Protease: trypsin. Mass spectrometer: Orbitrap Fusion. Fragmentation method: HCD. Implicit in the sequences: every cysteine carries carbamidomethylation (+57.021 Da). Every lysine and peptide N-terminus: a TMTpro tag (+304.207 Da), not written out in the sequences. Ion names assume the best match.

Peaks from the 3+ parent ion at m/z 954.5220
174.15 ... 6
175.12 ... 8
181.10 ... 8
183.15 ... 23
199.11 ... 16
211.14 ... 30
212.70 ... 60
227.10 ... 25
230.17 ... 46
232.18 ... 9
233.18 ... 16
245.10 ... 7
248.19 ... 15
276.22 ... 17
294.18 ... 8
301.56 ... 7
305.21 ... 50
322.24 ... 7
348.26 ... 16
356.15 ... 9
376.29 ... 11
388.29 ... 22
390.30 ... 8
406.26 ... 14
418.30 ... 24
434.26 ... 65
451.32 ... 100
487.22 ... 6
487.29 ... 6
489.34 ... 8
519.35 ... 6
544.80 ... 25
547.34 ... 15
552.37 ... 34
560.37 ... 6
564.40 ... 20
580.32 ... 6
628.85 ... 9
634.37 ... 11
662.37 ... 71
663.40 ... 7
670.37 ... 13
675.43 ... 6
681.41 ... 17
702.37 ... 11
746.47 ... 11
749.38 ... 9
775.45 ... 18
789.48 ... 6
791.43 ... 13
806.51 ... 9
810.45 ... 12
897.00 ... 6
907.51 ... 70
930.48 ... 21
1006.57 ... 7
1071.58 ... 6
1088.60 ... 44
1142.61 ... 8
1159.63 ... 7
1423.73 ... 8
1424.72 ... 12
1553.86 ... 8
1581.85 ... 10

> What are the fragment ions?
451.32 [y1 +K]; 552.37 [y2 +T]; 681.41 [y3 +E]; 810.45 [y4 +E]; 907.51 [y5 +P]; 1006.57 [y6 +V]; 418.30 [b1 +L]; 489.34 [b2 +A]; 560.37 [b3 +A]; 487.29 [b6++ +RQE]; 1088.60 [b7 +D]; 544.80 [b7++]; 1159.63 [b8 +A]; 580.32 [b8++]; 628.85 [b9++ +P]; 702.37 [b10++ +M[Oxidation]]; 663.40 [y3-H2O]; 1071.58 [b7-NH3]; 1142.61 [b8-NH3]; 1581.85 [b12-CH4SO]; 390.30 [a1]; 356.15 [internal-PEE]; 487.22 [internal-PM[Oxidation]IE]; 305.21 [whole tag]

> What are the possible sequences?
LAARQEDAPM[Oxidation]IEPLVPEETK
Chance of being right: 0.99
Not ruled out: -

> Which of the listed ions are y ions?
y1, y2, y3, y4, y5 and y6.

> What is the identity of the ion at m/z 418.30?
The peak at m/z 418.30 belongs to b1, i.e. the first residue (L), charge 1+.

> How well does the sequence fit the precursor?
The expected m/z is 954.5240, making the error -2.1 ppm.

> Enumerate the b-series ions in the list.
b1, b2, b3, b6, b7, b8, b9 and b10.